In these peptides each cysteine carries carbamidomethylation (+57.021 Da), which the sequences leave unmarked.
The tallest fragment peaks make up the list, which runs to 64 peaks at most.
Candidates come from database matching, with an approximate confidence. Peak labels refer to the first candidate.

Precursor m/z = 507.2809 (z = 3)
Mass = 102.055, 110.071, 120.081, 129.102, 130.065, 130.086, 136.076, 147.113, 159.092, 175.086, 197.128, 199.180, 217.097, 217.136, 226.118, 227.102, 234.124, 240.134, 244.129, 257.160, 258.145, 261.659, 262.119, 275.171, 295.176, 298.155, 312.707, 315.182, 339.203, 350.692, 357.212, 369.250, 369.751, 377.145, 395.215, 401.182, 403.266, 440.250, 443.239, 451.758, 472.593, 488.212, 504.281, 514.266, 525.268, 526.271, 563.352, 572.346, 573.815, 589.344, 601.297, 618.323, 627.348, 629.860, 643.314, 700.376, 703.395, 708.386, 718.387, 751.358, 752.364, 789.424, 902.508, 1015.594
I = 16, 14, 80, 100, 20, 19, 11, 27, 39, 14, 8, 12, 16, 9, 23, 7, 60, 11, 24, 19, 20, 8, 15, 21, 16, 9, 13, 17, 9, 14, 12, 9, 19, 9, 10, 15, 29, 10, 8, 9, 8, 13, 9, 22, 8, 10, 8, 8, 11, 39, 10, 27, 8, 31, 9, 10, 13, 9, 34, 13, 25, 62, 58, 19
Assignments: 147.113 y1, 275.171 y2, 403.266 y3, 589.344 y4, 295.176 y4²⁺, 718.387 y5, 789.424 y6, 395.215 y6²⁺, 902.508 y7, 451.758 y7²⁺, 1015.594 y8, 572.346 y9²⁺, 629.860 y10²⁺, 703.395 y11²⁺, 262.119 b2, 377.145 b3, 618.323 b5, 129.102 y1-H2O, 130.086 y1-NH3, 257.160 y2-H2O, 258.145 y2-NH3, 700.376 y5-H2O, 350.692 y5-H2O²⁺, 488.212 b4-NH3, 601.297 b5-NH3, 234.124 a2, 244.129 internal-DK, 315.182 internal-WK, 357.212 internal-DKI, 443.239 internal-WKQ, 504.281 internal-FDKI, 102.055 immonium E, 120.081 immonium F, 159.092 immonium W
Sequences that fit:
#1 NFDKILAEWKQK, 0.99
Modifications: none
Chemical formula: C71H110N18O19
Calculated mass: 1518.8195 Da
Precursor error: +0.9 ppm
Bond coverage: 11 of 11
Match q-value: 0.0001
Observed mass: 1518.821 Da

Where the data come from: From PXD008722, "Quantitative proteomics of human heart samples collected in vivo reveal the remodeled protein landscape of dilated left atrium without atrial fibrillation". Derived from Homo sapiens. Sample details: material: right atrium biopsy; clinical group: mitral valve regurgitation; fraction: 6. Enzyme used for proteolysis: trypsin. Data were collected with HCD fragmentation on Q Exactive.